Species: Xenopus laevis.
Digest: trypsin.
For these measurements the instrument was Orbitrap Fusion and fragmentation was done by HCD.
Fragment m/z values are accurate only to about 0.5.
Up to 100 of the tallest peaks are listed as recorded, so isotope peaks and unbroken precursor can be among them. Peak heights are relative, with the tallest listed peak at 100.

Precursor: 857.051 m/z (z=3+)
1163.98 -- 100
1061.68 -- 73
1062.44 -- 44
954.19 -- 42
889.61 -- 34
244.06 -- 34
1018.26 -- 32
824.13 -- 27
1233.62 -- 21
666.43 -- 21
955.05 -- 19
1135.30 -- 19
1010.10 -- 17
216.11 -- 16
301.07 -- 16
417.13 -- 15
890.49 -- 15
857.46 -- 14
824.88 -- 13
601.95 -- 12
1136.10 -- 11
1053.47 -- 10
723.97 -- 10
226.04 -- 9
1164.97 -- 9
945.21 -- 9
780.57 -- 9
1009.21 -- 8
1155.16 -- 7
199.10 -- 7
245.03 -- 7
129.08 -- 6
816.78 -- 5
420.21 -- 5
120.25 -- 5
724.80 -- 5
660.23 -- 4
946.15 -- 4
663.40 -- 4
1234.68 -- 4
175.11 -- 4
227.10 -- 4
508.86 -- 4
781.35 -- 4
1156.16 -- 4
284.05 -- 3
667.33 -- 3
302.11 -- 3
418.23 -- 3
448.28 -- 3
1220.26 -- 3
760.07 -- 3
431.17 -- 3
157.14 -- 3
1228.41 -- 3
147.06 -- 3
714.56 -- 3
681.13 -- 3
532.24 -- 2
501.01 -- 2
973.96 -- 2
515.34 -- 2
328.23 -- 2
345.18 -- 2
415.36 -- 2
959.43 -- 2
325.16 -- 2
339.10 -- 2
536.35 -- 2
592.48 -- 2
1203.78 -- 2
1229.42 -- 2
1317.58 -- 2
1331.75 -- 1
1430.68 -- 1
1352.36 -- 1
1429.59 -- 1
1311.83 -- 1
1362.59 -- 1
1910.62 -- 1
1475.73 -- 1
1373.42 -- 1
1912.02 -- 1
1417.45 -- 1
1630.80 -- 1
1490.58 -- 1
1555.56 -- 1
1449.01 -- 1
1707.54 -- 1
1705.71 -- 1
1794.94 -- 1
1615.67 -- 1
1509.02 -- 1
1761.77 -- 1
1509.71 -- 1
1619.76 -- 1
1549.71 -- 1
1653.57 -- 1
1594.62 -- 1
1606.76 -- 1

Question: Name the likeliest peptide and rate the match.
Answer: NEGFSQEMSLDEWRSLQDQNR (near certain, 99%)

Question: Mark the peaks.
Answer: 175.11 (y1), 417.13 (y3), 532.24 (y4), 660.23 (y5), 508.86 (y8^2+), 601.95 (y9^2+), 666.43 (y10^2+), 723.97 (y11^2+), 780.57 (y12^2+), 824.13 (y13^2+), 889.61 (y14^2+), 954.19 (y15^2+), 1018.26 (y16^2+), 1061.68 (y17^2+), 1135.30 (y18^2+), 1163.98 (y19^2+), 244.06 (b2), 301.07 (b3), 448.28 (b4), 663.40 (b6), 157.14 (y1-H2O), 1009.21 (y16-H2O^2+), 226.04 (b2-H2O), 284.05 (b3-NH3), 216.11 (a2), 420.21 (a4), 945.21 (y15-H2O^2+ or y15-NH3^2+), 120.25 (immonium F), 418.23 (y3 13C)

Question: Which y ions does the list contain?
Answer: y1, y3, y4, y5, y8, y9, y10, y11, y12, y13, y14, y15, y16, y17, y18 and y19.

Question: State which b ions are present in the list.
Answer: b2, b3, b4 and b6.

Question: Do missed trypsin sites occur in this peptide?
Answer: 1 (after R14).

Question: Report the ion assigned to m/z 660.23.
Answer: The ion observed at m/z 660.23 is y5. It represents the last 5 residues (QDQNR), charge 1+.